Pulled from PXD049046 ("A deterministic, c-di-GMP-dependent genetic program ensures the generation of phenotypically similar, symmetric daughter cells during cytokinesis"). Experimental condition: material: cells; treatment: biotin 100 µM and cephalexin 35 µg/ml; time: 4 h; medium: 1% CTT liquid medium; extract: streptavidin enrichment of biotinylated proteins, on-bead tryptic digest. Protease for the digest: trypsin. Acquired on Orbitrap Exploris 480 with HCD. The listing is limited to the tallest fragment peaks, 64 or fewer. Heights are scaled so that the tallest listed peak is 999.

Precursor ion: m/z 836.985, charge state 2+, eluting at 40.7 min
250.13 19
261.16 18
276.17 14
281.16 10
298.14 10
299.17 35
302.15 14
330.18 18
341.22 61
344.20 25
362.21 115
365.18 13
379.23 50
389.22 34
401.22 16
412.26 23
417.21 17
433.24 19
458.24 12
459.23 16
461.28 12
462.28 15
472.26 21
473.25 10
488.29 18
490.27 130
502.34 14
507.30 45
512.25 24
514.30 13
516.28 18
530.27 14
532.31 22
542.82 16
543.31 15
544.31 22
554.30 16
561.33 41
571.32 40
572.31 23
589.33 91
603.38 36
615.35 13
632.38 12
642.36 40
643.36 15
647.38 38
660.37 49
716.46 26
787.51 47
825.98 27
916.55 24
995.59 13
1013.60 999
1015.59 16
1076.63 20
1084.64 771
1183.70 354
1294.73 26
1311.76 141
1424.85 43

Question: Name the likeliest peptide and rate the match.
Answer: TFLQVAPEALTLLTR
Est. probability: 0.99

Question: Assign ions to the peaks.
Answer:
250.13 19 n/a
261.16 18 internal FL
276.17 14 y2
281.16 10 n/a
298.14 10 internal APE
299.17 35 internal QVA
302.15 14 n/a
330.18 18 n/a
341.22 61 internal LQV
344.20 25 b3-H2O
362.21 115 b3
365.18 13 n/a
379.23 50 n/a
389.22 34 internal FLQ
401.22 16 n/a
412.26 23 internal LQVA
417.21 17 n/a
433.24 19 n/a
458.24 12 n/a
459.23 16 n/a
461.28 12 n/a
462.28 15 n/a
472.26 21 b4-H2O
473.25 10 n/a
488.29 18 internal FLQV
490.27 130 b4
502.34 14 y4
507.30 45 y9++
512.25 24 n/a
514.30 13 n/a
516.28 18 n/a
530.27 14 n/a
532.31 22 n/a
542.82 16 y10++
543.31 15 n/a
544.31 22 n/a
554.30 16 n/a
561.33 41 n/a
571.32 40 b5-H2O
572.31 23 b5-NH3
589.33 91 b5
603.38 36 y5
615.35 13 n/a
632.38 12 a6
642.36 40 b6-H2O
643.36 15 n/a
647.38 38 y12-H2O++
660.37 49 b6
716.46 26 y6
787.51 47 y7
825.98 27 n/a
916.55 24 y8
995.59 13 y9-H2O
1013.60 999 y9
1015.59 16 n/a
1076.63 20 n/a
1084.64 771 y10
1183.70 354 y11
1294.73 26 y12-NH3
1311.76 141 y12
1424.85 43 y13

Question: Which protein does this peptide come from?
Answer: Fumarate hydratase class I (BHS09_15295, A0AAE6FZK5), residues 60 to 74; number of other genes with the same peptide: 1.

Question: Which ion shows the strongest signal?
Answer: The signal at m/z 1013.60 corresponds to y9, namely the last 9 residues (PEALTLLTR), charge 1+.

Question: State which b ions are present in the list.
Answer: b3, b4, b5 and b6.